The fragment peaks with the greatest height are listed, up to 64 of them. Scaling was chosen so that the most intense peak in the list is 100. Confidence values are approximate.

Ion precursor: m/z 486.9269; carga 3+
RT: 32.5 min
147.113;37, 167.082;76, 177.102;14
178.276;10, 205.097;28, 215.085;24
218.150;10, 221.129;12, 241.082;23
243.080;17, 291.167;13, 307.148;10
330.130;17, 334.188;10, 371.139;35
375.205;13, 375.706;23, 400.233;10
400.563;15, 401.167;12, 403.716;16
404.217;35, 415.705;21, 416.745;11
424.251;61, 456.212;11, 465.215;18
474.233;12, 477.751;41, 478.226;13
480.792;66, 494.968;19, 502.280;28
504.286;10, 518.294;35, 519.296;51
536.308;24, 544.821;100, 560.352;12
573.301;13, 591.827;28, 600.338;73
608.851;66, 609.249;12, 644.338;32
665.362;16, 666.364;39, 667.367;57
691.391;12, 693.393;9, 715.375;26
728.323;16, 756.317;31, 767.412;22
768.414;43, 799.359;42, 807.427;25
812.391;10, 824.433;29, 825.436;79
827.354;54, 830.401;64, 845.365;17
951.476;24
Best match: [Gln->pyro-Glu]-QMQQIRMSLRGK [very strong, 99%]
Modified residues: cyclisation to pyroglutamate on the N-terminus
Molecular formula: C60H107N21O17S2
Calculated mass: 1457.7595 Da
Error: -0.4 ppm
Share of listed intensity explained: 30%
Bonds covered: 7 of 11
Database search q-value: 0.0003
Order not fixed by the main ion series: Q1-M2, S8-G11
Identified fragments:
y9²⁺: 544.821
y10-NH3²⁺: 600.338
y8²⁺: 480.792
y10²⁺: 608.851
y7²⁺: 424.251
y1: 147.113
b3: 371.139
y9-NH3²⁺: 536.308
a2: 215.085
b2: 243.080
y11-H2O²⁺: 665.362
y5: 560.352
y6: 691.391

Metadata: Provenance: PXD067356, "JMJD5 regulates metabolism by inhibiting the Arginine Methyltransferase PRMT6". Organisms in this study: Homo sapiens and Mus musculus. The sample: genotype: JMJD5 catalytically dead mutant. Digestion enzyme: trypsin. Recorded with HCD fragmentation (instrument: Orbitrap Fusion Lumos).